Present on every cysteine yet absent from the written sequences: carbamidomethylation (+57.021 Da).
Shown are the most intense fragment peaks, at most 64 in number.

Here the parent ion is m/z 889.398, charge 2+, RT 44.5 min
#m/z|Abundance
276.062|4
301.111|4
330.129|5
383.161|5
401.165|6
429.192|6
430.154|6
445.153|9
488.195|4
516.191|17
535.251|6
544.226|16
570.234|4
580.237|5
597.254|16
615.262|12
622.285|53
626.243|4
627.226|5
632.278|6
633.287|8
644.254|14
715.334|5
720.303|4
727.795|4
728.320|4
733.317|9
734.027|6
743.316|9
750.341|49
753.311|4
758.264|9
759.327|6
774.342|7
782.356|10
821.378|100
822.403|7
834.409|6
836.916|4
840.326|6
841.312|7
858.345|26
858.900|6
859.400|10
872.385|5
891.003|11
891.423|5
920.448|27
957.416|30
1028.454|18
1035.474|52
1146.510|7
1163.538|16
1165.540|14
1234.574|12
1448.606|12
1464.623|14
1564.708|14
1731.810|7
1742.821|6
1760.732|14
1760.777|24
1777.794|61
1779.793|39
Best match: VDVDDAQDVAQSCDIK
Confidence: near certain
Calculated monoisotopic mass: 1776.7836 Da; Share of listed intensity explained: 65%; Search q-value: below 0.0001; Precursor neutral mass: 1776.781 Da
Peaks accounted for: 535.251 = y4, 622.285 = y5, 750.341 = y6, 821.378 = y7, 920.448 = y8, 1035.474 = y9, 1163.538 = y10, 1234.574 = y11, 1464.623 = y13, 782.356 = y14 2+, 429.192 = b4, 544.226 = b5, 615.262 = b6, 743.316 = b7, 858.345 = b8, 957.416 = b9, 1028.454 = b10, 733.317 = y6-NH3, 1146.510 = y10-NH3, 597.254 = b6-H2O, 840.326 = b8-H2O, 841.312 = b8-NH3, 1777.794 = precursor, 276.062 = int CD, 330.129 = int DVD, 401.165 = int VDDA, 430.154 = int DDAQ, 445.153 = int DVDD

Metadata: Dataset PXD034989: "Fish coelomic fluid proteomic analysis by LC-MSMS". Protease: trypsin. Note that the instrument was timsTOF Pro.